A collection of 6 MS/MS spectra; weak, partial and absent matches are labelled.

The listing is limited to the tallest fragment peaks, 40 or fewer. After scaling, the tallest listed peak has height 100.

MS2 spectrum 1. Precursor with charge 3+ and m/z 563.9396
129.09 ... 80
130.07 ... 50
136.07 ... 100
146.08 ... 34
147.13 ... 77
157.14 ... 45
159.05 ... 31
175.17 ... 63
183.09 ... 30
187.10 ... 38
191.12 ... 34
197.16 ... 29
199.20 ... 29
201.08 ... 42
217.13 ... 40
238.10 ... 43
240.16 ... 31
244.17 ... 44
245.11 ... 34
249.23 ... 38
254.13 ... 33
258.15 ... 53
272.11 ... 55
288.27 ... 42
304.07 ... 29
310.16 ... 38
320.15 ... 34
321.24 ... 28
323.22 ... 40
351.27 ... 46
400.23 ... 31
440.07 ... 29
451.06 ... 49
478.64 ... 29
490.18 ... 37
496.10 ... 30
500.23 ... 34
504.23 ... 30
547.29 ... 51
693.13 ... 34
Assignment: not identified
Measured neutral mass: 1688.797 Da

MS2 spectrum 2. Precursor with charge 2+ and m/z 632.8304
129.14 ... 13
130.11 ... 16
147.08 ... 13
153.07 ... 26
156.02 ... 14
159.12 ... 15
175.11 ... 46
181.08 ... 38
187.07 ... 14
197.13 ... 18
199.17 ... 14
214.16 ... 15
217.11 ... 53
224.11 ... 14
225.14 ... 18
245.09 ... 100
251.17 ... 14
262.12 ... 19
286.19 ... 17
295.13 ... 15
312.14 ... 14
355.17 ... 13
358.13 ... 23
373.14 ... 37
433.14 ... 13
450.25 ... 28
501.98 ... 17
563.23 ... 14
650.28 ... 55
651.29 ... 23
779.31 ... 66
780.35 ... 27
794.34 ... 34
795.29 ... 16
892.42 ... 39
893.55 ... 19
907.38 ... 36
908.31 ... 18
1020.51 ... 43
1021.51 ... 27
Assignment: unknown
Measured neutral mass: 1263.646 Da

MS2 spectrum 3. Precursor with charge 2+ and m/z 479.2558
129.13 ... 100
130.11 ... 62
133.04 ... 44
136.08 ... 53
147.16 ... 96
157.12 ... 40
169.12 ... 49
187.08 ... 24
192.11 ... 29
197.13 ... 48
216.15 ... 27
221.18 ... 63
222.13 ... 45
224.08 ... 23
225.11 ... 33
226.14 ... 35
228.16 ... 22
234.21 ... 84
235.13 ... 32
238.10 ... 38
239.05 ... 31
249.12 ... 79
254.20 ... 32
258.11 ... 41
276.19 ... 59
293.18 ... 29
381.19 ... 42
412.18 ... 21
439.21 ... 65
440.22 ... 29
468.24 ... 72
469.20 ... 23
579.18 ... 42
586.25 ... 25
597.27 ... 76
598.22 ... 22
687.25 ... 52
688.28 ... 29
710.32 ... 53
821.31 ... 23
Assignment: KST[Phospho]SLLTK
ID confidence: favoured
Not ruled out: KS[Phospho]TSLLTK, outside chance; KSTS[Phospho]LLTK, outside chance
The fragments leave the site open.
Organism: Mus musculus; Measured neutral mass: 956.497 Da
What each peak is (first sequence): 129.13 (y1-H2O) | 147.16 (y1) | 597.27 (b5) | 710.32 (b6) | 216.15 (b2) | 598.22 (b5 isotope)

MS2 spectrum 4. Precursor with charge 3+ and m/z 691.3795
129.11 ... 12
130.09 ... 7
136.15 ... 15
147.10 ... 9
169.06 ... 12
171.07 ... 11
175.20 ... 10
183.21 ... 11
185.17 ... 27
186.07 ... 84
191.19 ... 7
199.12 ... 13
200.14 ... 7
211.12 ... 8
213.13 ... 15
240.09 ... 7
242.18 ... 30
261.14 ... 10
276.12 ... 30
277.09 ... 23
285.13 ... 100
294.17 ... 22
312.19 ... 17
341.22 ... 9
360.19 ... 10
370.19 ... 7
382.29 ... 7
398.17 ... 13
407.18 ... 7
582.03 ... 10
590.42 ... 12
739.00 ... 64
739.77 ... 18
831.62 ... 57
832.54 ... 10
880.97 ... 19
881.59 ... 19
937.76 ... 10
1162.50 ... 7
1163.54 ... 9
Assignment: LVDRS[Phospho]WSQLLLLKAGHR
ID confidence: probable
Not ruled out: LVDRSWS[Phospho]QLLLLKAGHR, outside chance
The fragments leave the site open.
Modifications: phosphorylation on S5; Molecular formula: C90H151N28O26P; Bonds covered: 4 of 16; Organism: Mus musculus; Measured neutral mass: 2071.117 Da; Stretches of unproven order: L1-V2, D3-L12, K13-G15
What each peak is (first sequence): 285.13 (y5++) | 185.17 (a2 or y3++) | 294.17 (y2-H2O) | 880.97 (b15++) | 312.19 (y2) | 213.13 (b2) | 175.20 (y1) | 341.22 (y6++ or y9+++) | 370.19 (b6-H3PO4++)

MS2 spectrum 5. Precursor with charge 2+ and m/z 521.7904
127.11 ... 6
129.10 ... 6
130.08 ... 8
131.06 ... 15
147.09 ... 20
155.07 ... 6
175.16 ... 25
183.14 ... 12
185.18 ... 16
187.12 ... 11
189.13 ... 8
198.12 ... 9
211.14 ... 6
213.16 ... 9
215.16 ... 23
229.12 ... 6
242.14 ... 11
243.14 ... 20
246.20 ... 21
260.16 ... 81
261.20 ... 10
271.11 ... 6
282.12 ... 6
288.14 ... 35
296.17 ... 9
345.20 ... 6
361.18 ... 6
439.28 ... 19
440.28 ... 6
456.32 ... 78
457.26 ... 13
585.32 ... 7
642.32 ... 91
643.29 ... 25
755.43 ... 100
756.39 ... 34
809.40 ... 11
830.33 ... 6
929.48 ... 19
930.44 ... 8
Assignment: IVSY[Phospho]VLLR
ID confidence: probable
Not ruled out: IVS[Phospho]YVLLR, outside chance
The fragments leave the site open.
Modifications: phosphorylation on Y4; Molecular formula: C46H80N11O14P; Bonds covered: 5 of 7; Organism: Mus musculus; Measured neutral mass: 1041.566 Da; Stretches of unproven order: S3-V5
What each peak is (first sequence): 755.43 (b6) | 642.32 (b5) | 456.32 (y7-H2O++) | 288.14 (y2) | 756.39 (b6 isotope) | 643.29 (b5 isotope) | 175.16 (y1) | 929.48 (y7) | 185.18 (a2) | 213.16 (b2) | 930.44 (y7 isotope) | 282.12 (b3-H2O) | 830.33 (y6) | 271.11 (y2-NH3)

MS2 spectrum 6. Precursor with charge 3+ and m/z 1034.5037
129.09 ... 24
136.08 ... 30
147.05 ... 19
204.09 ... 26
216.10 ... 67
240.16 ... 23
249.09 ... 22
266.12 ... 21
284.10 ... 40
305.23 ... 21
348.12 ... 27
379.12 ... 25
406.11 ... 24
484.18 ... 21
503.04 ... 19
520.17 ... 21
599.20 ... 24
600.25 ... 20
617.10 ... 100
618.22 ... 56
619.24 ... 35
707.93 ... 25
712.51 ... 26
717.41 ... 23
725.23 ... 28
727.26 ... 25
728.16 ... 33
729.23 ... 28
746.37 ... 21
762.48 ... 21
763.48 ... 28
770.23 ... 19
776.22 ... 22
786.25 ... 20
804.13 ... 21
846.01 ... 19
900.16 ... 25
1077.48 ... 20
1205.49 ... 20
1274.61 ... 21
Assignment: none found
Measured neutral mass: 3100.489 Da

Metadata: Sample origin: Mus musculus. MS used: Orbitrap Fusion Lumos. Fragment masses are of low resolution, good to about 0.5 m/z.